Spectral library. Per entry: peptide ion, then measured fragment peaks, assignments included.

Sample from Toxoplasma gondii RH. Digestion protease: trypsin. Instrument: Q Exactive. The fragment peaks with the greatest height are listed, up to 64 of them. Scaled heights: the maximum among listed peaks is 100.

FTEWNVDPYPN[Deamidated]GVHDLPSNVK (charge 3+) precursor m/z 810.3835
110.0714 6 imm. H
120.0808 24 imm. F
129.1021 9 y1-H2O
130.0646 4
136.0755 22 imm. Y
147.1127 7 y1
159.0913 15 imm. W
176.1065 9
185.0919 4 internal PS
186.1234 4 internal NV-CO
210.0245 6
213.0862 9 internal DP
214.1181 5 internal NV
221.1280 12 a2
231.1131 25 b2-H2O
233.1279 14 internal PY-CO
249.1224 11 b2
261.1229 9 internal PY
284.1034 4
298.1170 7 internal EW-H2O
301.1290 11 internal WN
316.1291 6 internal EW
329.1454 4 internal NVD
360.1546 21 b3-H2O
376.1494 8 internal DPY
378.1642 13 b3
412.1581 6 internal EWN-H2O
417.1754 4 internal TEW
430.1714 4 internal EWN
455.2427 5 y8^2+
490.2476 4
498.1952 4
515.2275 4
533.2878 8 y10^2+
536.2461 5 a4
544.3073 17 y5
564.2437 6 b4
590.7985 9 y11^2+
630.3215 12 y12-H2O^2+
633.2656 4
639.3258 100 y12^2+
657.3914 12 y6
661.2601 5 b5-NH3
678.2862 7 b5
720.8558 11 y13^2+
734.3466 4
753.4147 4
760.3785 5 y14-H2O^2+
769.3836 37 y14^2+
772.4160 8 y7
777.3549 5 b6
817.8973 4 y15-H2O^2+
826.8964 17 y15^2+
909.4753 7 y8
933.4523 5 y17^2+
944.4812 5
994.4478 3
1026.4984 4 y18^2+
1065.5687 8 y10
1131.5115 4
1180.5967 6 y11
1259.6324 4 y12-H2O
1277.6471 25 y12
1537.7686 5 y14
Confidence: very strong